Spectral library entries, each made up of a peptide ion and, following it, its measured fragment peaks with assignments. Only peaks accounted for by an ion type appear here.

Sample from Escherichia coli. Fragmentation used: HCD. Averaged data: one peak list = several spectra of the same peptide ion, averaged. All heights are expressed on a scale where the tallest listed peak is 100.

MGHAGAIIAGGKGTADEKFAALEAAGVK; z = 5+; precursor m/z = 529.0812
228.136 8 AGV internal
229.156 10 y_2-NH3
303.206 23 y_3
326.130 14 b_3
374.243 25 y_4
445.281 36 y_5
525.226 68 b_6
556.312 9 y_6-H2O
574.323 34 y_6
607.326 16 y_19³⁺
610.318 22 a_7
617.350 11 y_12²⁺
631.008 29 y_20³⁺
638.312 100 b_7
687.411 20 y_7
751.397 15 b_8
758.446 32 y_8
789.418 13 y_16²⁺
818.444 14 y_26³⁺
829.483 40 y_9
976.552 34 y_10
Certainty: 99%

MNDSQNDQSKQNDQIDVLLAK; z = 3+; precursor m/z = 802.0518
200.139 18 y_2-H2O
201.123 26 y_2-NH3
202.083 90 ND-CO internal
213.160 51 VL internal
218.150 100 y_2
229.063 37 b_2-NH3
230.077 43 ND internal
244.092 17 DQ internal
246.091 72 b_2
317.111 12 NDS internal
331.234 75 y_3
361.117 52 b_3
431.123 12 b_4-NH3
444.317 54 y_4
448.146 13 b_4
543.385 36 y_5
658.412 71 y_6
736.407 13 y_13²⁺
771.490 41 y_7
791.928 13 y_14-NH3²⁺
899.549 31 y_8
914.966 23 y_16²⁺
915.454 14 y_16²⁺ iso1
970.470 16 y_17-NH3²⁺
970.985 16 y_17-NH3²⁺ iso1
1022.526 28 y_18²⁺
1071.513 20 y_19-NH3²⁺
1080.024 32 y_19²⁺
1128.605 35 y_10
1239.650 16 y_11-NH3
1256.675 21 y_11
Certainty: 99%

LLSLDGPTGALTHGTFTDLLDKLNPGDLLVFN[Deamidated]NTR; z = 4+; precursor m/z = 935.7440
296.199 33 b_3-H2O
314.210 37 b_3
316.153 14 SLD internal
390.212 46 y_3
409.284 9 b_4-H2O
429.237 7 LSLD internal
505.241 27 y_4
542.319 11 b_5
623.828 9 y_11²⁺
652.309 54 y_5
751.380 43 y_6
801.441 12 y_14²⁺
864.466 24 y_7
1047.885 11 y_29³⁺
1066.900 26 y_30³⁺
1075.557 13 y_9-NH3
1092.573 10 y_9
1105.241 24 y_31³⁺
1149.593 13 y_10
1171.945 29 y_33³⁺
1232.650 14 y_22²⁺
1246.654 100 y_11
1301.175 9 y_23²⁺
1351.700 12 y_24²⁺
1360.698 47 y_12
1473.778 22 y_13
Certainty: 95%